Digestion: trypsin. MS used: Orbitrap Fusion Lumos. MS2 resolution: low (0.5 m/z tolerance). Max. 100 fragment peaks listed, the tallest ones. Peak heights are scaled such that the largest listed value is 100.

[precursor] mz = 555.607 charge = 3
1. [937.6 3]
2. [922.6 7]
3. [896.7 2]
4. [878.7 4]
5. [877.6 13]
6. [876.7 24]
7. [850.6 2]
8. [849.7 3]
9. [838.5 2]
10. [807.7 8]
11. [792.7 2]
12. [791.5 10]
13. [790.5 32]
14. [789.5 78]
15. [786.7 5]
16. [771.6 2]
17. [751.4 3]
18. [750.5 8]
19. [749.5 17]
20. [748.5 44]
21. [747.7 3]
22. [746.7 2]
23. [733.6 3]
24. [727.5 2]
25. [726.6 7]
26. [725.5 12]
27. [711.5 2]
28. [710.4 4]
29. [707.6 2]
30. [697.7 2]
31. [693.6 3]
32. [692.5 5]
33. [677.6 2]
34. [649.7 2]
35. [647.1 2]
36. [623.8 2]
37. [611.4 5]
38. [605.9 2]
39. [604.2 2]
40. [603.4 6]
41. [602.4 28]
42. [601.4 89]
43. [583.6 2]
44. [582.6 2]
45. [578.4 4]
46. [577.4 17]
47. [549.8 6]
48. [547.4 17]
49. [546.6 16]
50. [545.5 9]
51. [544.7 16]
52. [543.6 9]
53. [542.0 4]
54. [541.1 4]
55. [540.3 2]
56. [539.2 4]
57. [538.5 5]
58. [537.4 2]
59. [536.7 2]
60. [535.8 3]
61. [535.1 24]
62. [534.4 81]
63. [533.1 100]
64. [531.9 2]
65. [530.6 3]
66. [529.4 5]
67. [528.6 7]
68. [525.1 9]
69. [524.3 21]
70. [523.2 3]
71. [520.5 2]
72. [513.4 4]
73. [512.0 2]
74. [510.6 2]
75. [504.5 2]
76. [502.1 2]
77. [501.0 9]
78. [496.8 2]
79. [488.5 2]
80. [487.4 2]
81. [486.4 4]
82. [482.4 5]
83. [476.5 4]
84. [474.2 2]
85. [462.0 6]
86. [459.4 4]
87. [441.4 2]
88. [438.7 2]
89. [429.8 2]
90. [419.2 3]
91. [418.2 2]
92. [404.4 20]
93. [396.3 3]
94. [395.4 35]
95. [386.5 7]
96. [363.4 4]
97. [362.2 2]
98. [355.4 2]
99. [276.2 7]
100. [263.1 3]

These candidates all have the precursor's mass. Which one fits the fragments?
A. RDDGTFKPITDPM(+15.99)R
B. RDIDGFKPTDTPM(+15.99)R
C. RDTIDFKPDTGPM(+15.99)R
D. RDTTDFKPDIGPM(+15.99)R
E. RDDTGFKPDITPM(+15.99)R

Option C.

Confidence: very strong, 99%
Fragment matches:
  395.4 y7^2
  419.2 y3
  486.4 b4
  533.1 y9^2
  544.7 b9^2
  577.4 y5
  578.4 y5 isotope
  601.4 b5
  602.4 b5 isotope
  748.5 b6
  749.5 b6 isotope
  789.5 y7
  790.5 y7 isotope
  876.7 b7
  877.6 b7 isotope